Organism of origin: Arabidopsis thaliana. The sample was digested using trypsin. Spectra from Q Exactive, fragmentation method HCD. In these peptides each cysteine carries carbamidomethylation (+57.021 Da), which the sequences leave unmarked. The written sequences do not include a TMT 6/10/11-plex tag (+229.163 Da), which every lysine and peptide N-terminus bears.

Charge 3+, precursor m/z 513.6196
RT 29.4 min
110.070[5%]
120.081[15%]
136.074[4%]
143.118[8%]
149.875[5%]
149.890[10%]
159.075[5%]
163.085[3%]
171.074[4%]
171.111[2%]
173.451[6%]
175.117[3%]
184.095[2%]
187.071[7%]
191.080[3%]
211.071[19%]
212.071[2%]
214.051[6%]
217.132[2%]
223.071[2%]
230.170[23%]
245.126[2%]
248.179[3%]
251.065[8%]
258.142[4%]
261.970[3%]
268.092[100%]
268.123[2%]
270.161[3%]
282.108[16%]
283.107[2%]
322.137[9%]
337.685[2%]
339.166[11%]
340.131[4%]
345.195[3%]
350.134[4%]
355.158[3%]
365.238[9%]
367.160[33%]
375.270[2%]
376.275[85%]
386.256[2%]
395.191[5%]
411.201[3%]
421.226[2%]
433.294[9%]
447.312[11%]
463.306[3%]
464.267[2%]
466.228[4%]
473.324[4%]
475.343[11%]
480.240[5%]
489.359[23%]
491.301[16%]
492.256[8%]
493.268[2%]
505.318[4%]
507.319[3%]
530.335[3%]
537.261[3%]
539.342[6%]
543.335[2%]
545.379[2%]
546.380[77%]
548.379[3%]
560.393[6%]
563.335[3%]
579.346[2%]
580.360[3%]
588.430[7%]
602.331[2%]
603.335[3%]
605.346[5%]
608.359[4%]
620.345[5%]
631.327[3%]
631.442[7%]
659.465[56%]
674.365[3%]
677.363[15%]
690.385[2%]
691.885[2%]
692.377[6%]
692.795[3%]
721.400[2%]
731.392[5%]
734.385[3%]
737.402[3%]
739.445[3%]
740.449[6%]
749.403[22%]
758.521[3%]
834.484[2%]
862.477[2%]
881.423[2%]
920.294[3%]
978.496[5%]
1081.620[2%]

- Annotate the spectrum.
  376.275: y1 +K, 491.301: y2 +D, 620.345: y3 +E, 677.363: y4 +G, 345.195: b1 +D, 492.256: b2 +F, 605.346: b3 +L, 692.377: b4 +S, 749.403: b5 +G, 862.477: b6 +I, 602.331: y3-H2O, 674.365: b4-H2O, 731.392: b5-H2O, 464.267: a2, 721.400: a5, 834.484: a6, 258.142: LSG internal, 120.081: Imm-F, 230.170: intact tag

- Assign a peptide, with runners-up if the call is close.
  DFLSGIGEDK, high, 99%

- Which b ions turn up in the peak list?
  b1, b2, b3, b4, b5 and b6.

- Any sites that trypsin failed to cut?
  No missed sites.

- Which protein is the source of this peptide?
  Uncharacterized protein T5M16.14 (T5M16.14, Q9CAQ1), residues 477 to 486; the same sequence is also encoded elsewhere (other genes: 4).

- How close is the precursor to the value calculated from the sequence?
  From the calculated m/z, 513.6204, an error of -1.6 ppm follows.